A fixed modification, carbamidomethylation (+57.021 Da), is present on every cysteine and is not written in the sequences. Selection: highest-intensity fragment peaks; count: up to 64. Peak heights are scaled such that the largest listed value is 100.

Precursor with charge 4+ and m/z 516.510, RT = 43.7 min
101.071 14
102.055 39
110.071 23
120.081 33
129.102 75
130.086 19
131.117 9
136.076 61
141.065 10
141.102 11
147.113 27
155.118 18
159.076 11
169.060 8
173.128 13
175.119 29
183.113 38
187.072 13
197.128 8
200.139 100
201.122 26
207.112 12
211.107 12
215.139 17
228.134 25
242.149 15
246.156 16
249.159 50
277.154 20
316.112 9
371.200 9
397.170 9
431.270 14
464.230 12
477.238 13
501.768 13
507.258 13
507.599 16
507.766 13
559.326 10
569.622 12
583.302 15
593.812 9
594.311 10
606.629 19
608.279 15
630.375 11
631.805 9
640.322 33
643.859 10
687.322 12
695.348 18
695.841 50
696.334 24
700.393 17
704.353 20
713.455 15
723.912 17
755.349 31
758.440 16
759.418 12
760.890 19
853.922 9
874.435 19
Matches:
* NLEGEIQNYKDEAQKQR (99%)
Chemical formula: C86H139N27O32; Matched intensity: 49%; From protein: Cilia- and flagella-associated protein 58 (CFAP58, Q5T655); Residues: 416-432; Taxon: Homo sapiens
Peak annotations:
101.071 14 imm(Q)
102.055 39 imm(E)
110.071 23 unassigned
120.081 33 unassigned
129.102 75 unassigned
130.086 19 unassigned
131.117 9 unassigned
136.076 61 imm(Y)
141.065 10 unassigned
141.102 11 unassigned
147.113 27 unassigned
155.118 18 unassigned
159.076 11 EG-CO internal
169.060 8 EG-H2O internal
173.128 13 unassigned
175.119 29 y_1
183.113 38 unassigned
187.072 13 EG internal
197.128 8 unassigned
200.139 100 a_2
201.122 26 unassigned
207.112 12 unassigned
211.107 12 b_2-NH3
215.139 17 unassigned
228.134 25 b_2
242.149 15 IQ internal
246.156 16 unassigned
249.159 50 unassigned
277.154 20 unassigned
316.112 9 EGE internal
371.200 9 y_6-H2O^2+
397.170 9 b_4-NH3
431.270 14 y_3
464.230 12 unassigned
477.238 13 unassigned
501.768 13 y_8^2+
507.258 13 unassigned
507.599 16 y_12^3+
507.766 13 unassigned
559.326 10 y_4
569.622 12 y_14^3+
583.302 15 y_9^2+
593.812 9 unassigned
594.311 10 unassigned
606.629 19 unassigned
608.279 15 unassigned
630.375 11 y_5
631.805 9 y_10-NH3^2+
640.322 33 y_10^2+
643.859 10 unassigned
687.322 12 unassigned
695.348 18 y_11-H2O^2+
695.841 50 y_11-NH3^2+
696.334 24 unassigned
700.393 17 unassigned
704.353 20 y_11^2+
713.455 15 unassigned
723.912 17 unassigned
755.349 31 unassigned
758.440 16 unassigned
759.418 12 y_6
760.890 19 y_12^2+
853.922 9 y_14^2+
874.435 19 y_7

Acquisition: The sample was taken from Homo sapiens. Recorded for this sample: material: ejaculated spermatozoa. The proteins had been digested by trypsin. Fragmentation used: HCD.